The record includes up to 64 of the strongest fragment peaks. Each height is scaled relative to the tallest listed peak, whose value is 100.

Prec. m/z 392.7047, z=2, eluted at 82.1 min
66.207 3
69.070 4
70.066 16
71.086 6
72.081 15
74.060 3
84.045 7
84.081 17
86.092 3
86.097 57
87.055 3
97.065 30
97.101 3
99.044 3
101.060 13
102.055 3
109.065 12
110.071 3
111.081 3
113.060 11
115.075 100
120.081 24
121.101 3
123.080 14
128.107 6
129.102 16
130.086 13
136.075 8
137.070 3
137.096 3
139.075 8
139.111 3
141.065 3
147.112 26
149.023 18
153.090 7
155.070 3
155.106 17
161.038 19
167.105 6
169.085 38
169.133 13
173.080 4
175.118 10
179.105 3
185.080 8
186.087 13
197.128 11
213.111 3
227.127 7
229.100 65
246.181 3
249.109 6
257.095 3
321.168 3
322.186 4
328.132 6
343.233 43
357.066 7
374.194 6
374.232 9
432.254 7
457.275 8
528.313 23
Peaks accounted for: 147.112 (y1 +K); 246.181 (y2 +V); 343.233 (y3 +P); 457.275 (y4 +N); 528.313 (y5 +A); 257.095 (b2 +C(+39.99)I); 328.132 (b3 +A); 129.102 (y1-H2O); 130.086 (y1-NH3); 229.100 (a2); 70.066 (P immonium); 72.081 (V immonium); 84.081 (K-NH3 immonium); 86.097 (L/I immonium); 87.055 (N immonium)
Best hit: C(+39.99)IANPVK (confidence 70%)

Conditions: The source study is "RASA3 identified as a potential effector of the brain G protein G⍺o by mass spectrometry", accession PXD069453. The analysed material came from Mus musculus. Conditions of this sample: material: whole brain lysate immunoprecipitate; treatment: anti-Gαo IP, GTPγS; dose: 100 µM nucleotide; extract: gel plug in-gel tryptic digest. Protein digestion was performed with trypsin. Measured on Q Exactive Plus.